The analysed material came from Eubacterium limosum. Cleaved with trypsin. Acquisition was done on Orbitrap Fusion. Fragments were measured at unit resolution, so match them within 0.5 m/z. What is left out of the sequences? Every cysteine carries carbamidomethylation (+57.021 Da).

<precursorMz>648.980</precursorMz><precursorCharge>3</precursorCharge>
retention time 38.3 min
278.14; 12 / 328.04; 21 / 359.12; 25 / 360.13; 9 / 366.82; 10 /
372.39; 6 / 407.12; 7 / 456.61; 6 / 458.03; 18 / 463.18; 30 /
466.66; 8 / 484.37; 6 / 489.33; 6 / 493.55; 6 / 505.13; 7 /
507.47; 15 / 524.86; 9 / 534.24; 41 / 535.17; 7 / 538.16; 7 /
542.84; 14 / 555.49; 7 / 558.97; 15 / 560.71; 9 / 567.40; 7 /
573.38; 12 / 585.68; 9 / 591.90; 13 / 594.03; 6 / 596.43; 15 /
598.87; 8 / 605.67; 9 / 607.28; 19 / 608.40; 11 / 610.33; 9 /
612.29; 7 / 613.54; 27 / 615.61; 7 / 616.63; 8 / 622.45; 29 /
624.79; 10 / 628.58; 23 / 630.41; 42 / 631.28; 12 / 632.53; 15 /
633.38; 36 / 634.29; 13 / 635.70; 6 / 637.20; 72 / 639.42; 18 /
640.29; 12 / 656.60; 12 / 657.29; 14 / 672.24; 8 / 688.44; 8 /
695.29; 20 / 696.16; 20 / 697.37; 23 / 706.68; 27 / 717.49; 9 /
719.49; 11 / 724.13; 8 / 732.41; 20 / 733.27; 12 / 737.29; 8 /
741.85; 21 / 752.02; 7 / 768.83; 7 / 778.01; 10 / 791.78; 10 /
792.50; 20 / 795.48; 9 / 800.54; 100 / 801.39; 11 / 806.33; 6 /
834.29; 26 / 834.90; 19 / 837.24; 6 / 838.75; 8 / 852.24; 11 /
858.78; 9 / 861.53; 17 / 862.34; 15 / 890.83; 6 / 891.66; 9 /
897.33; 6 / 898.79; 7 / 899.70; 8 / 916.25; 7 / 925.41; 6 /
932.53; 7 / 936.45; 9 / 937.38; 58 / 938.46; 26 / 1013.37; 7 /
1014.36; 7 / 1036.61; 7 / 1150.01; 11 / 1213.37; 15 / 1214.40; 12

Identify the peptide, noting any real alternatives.
EDTPLDENVAEVVANAMK [almost certain, 99%]

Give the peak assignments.
278.14: y2, 366.82: y7++, 463.18: y4, 466.66: y9++, 507.47: b9++ or y10-H2O++, 534.24: y5, 535.17: y5 iso1, 538.16: b5-H2O, 542.84: b10++, 573.38: y11++, 607.28: b11++, 633.38: y6, 634.29: y6 iso1, 657.29: b12++, 695.29: y13++, 697.37: b13-H2O++, 732.41: y7, 733.27: y7 iso1, 741.85: b14++, 752.02: y14++, 800.54: y15++, 834.29: b16++, 861.53: y8, 897.33: b8-NH3, 932.53: y9, 1013.37: b9

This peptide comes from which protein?
Glutamine synthetase III (B2M23_05635, A0AAC9W2J9), residues 46 to 63 (shared; other genes: 1).

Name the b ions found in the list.
b9, b10, b11, b12, b14 and b16.

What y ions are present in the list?
y2, y4, y5, y6, y7, y8, y9, y11, y13, y14 and y15.